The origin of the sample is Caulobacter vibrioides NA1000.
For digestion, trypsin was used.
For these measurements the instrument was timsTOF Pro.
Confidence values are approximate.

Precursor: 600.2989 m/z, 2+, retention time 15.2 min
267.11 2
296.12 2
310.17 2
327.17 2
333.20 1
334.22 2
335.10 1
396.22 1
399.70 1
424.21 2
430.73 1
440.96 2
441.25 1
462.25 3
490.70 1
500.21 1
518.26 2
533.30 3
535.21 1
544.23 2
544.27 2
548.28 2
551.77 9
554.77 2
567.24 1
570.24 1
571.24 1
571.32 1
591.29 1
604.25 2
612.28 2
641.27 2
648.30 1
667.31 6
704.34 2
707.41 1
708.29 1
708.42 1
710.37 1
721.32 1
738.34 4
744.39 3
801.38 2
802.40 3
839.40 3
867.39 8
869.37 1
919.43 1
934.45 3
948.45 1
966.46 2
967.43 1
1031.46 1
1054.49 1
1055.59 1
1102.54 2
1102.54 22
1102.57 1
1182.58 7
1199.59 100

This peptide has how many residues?
It contains 12 residues.

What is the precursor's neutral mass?
With 1.00728 as the proton mass, (m/z − 1.00728) × 2 = 1198.583 Da.

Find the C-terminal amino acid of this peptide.
K, lysine.

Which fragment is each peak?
{"462.25": "y4", "533.30": "y5", "934.45": "y9", "1102.54": "y11", "551.77": "y11++", "424.21": "b5", "667.31": "b7", "738.34": "b8", "867.39": "b9", "966.46": "b10", "721.32": "b8-NH3", "948.45": "b10-H2O", "591.29": "prec-H2O++", "1199.59": "prec"}

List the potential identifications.
PPASAQDAEVSK
Confidence: 99%

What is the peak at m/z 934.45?
m/z 934.45 is assigned as y9, that is, the last 9 residues (SAQDAEVSK), charge 1+.

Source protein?
TonB-dependent receptor (CCNA_00214, A0A0H3C421), residues 29 to 40.

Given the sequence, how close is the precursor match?
Computed m/z 600.2988, giving +0.2 ppm error.

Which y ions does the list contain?
y4, y5, y9 and y11.